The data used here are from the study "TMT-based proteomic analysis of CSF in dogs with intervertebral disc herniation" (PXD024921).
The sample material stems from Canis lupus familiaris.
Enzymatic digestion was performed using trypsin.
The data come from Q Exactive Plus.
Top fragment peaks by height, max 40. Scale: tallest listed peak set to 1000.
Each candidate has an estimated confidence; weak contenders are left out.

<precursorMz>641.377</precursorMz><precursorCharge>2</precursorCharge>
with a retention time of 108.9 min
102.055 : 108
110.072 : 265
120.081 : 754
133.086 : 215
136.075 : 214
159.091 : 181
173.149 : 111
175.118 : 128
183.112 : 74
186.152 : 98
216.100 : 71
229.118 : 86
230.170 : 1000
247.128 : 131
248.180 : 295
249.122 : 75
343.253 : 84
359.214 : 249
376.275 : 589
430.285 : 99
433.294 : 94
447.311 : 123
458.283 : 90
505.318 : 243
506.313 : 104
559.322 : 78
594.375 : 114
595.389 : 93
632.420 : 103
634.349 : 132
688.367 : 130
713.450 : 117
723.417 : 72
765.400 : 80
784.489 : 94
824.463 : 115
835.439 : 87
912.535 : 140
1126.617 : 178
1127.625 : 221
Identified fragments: immonium E (102.055), immonium F (120.081), intact tag (230.170), b1 (359.214), y1 (376.275), a2 (430.285), y2 (447.311), b2 (458.283), b3 (559.322), y3 (594.375), b4 (688.367), y4 (723.417), y5 (824.463), b5 (835.439)
Candidate sequences:
- (tmt)-EVTEFAK(tmt) (prob. 99%)
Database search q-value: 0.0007; Order not shown by the fragments: none